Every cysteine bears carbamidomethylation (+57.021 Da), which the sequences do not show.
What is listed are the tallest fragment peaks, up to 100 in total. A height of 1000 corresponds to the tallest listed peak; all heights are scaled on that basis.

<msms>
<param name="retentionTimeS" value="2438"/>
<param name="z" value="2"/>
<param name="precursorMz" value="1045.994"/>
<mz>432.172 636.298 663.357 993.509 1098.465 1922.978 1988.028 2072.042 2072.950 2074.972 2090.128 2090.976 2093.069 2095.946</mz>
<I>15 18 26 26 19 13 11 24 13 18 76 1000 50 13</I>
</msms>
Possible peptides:
1. STNEIDQ[Deamidated]TAHPFIYYYK	50%
2. none of these	50%
Observed mass: 2089.973 Da
Assignments: b4 = 432.172 | y4 = 636.298 | y7 = 993.509 | b10 = 1098.465 | prec = 2090.976

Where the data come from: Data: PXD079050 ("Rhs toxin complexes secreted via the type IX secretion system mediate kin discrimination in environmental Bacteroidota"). Derived from Chryseobacterium nematophagum. Sample details: material: culture supernatant (secreted proteins); genotype: wild type; time: overnight culture; extract: TCA precipitation. The proteins had been digested by trypsin. The measurements were made on timsTOF HT.